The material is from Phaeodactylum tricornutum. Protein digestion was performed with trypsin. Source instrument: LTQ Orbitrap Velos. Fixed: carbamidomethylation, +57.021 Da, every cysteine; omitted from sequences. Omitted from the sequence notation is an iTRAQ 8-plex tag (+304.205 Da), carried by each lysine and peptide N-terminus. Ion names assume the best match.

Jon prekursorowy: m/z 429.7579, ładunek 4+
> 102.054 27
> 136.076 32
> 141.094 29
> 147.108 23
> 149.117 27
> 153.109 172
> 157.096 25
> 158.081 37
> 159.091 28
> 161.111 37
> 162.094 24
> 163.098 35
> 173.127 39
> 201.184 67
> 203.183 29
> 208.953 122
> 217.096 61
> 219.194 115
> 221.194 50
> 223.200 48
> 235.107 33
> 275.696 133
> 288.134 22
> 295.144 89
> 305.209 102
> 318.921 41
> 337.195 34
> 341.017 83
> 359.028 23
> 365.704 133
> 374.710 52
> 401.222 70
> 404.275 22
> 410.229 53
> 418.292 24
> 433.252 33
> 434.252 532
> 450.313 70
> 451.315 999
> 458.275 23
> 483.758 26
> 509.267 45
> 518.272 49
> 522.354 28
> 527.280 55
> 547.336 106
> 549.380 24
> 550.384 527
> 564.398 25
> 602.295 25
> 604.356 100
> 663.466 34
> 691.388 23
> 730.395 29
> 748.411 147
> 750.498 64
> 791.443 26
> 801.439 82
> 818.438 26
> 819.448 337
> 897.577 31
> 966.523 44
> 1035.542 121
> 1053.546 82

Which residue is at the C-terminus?
K (lysine).

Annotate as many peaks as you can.
451.315  y1+ +K
550.384  y2+ +V
275.696  y2++
663.466  y3+ +I
750.498  y4+ +S
434.252  b1+ +E
547.336  b2+ +L
604.356  b3+ +G
691.388  b4+ +S
748.411  b5+ +G
819.448  b6+ +A
966.523  b7+ +F
1053.546  b8+ +S
730.395  b5-H2O+
801.439  b6-H2O+
1035.542  b8-H2O+
217.096  internal FS-H2O
235.107  internal FS
102.054  E immonium
305.209  intact tag

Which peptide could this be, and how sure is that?
ELGSGAFSIVK
Conf.: confident
Lower-ranked matches: none close

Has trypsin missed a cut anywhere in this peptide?
No missed cleavages.

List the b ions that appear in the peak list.
b1, b2, b3, b4, b5, b6, b7 and b8.